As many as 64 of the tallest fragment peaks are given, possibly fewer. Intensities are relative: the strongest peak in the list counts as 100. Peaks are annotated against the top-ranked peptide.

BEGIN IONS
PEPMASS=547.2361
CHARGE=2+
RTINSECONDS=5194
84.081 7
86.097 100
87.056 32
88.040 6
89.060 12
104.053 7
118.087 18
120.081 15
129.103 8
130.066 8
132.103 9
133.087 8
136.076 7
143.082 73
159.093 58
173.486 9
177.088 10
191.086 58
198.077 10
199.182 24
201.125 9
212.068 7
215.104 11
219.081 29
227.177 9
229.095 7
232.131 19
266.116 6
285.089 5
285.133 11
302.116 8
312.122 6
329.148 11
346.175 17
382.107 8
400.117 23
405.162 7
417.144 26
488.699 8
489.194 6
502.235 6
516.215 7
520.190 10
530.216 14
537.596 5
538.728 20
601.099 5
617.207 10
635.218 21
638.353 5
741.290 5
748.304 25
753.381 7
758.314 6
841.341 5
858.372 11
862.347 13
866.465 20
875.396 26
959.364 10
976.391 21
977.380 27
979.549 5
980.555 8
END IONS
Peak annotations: 118.09: y1 | 232.13: y2 | 346.18: y3 | 875.40: y7 | 219.08: b2 | 405.16: b3 | 520.19: b4 | 635.22: b5 | 748.30: b6 | 862.35: b7 | 976.39: b8 | 215.10: y2-NH3 | 329.15: y3-NH3 | 858.37: y7-NH3 | 617.21: b5-H2O | 959.36: b8-NH3 | 191.09: a2 | 538.73: precursor-NH3++ | 229.10: NN internal | 302.12: WD internal | 417.14: WDD internal | 86.10: Imm-L/I | 87.06: Imm-N | 88.04: Imm-D | 104.05: Imm-M | 159.09: Imm-W
Putative IDs:
  SMWDDINNV | 0.99
Elemental formula: C46H68N12O17S
Calculated mass: 1092.4546 Da
Precursor error: +2.8 ppm
Share of listed intensity explained: 58%
Bond coverage: 7 of 8
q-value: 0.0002
Neutral mass: 1092.458 Da

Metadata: Taxonomy: Homo sapiens. The sample: run type: fraction series; strain: SK-N-MC expressing HLA-A*02:01; material: cells; health: Ewing sarcoma; treatment: interferon gamma; dose: 100 IU/mL; time: 24 h; extract: HLA class I peptides (bb7.2 immunoprecipitation); fraction: 2. Data were acquired on peptides that had not been treated with a protease. Instrument used: Orbitrap Fusion. Fragmentation used: HCD.